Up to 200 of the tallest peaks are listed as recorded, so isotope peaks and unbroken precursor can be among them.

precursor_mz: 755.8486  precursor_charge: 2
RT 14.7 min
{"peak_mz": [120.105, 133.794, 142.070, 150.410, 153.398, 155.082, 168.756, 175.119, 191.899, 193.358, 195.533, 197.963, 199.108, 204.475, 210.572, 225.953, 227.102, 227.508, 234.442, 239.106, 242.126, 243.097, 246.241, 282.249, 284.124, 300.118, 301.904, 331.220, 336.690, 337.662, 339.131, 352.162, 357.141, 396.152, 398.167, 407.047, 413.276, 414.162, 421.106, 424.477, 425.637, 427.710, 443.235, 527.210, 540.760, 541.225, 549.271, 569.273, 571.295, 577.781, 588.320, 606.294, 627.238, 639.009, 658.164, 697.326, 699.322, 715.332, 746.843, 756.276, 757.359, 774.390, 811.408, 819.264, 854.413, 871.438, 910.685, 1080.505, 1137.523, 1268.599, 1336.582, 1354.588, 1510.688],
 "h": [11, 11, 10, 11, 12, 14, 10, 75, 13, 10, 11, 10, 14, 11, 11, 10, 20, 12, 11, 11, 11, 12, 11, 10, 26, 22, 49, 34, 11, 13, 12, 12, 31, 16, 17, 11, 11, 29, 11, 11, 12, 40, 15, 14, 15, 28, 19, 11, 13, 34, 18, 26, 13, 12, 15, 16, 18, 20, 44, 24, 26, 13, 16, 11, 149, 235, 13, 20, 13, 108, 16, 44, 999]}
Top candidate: (+42.01)-AEGGGPEPGEQERR (high)
PTMs: acetylation on the N-terminus
Monoisotopic mass: 1509.6808 Da
Precursor mass error: +1.2 ppm
Intensity explained: 77%
Order not fixed by the main ion series: P6-E7, G9-E10, Q11-E12
Fragment ions:
- y1, 175.119
- y2, 331.220
- y4, 588.320
- y6, 774.390
- y7, 871.438
- y9^2, 549.271
- y10^2, 577.781
- y11^2, 606.294
- y12, 1268.599
- y13^2, 699.322
- b2, 243.097
- b3, 300.118
- b4, 357.141
- b5, 414.162
- b13, 1336.582
- y3-NH3, 443.235
- y4-NH3, 571.295
- y7-NH3, 854.413
- y7-NH3^2, 427.710
- y9-NH3, 1080.505
- y9-NH3^2, 540.760
- y10-NH3, 1137.523
- y10-NH3^2, 569.273
- b4-H2O, 339.131
- b5-H2O, 396.152
- precursor-H2O^2, 746.843
- precursor, 1510.688
- internal-GPE, 284.124
- internal-PGEQE, 541.225
- internal-PGEQER, 697.326

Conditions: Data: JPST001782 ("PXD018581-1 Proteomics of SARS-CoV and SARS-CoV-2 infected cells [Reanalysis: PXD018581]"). Samples were multiplexed with TMT labelling, so each run holds several conditions. Conditions of this sample: organism: Homo sapiens; strain: H1299; material: cells. The peptides result from digestion with trypsin. Analysis was carried out on Q Exactive HF-X.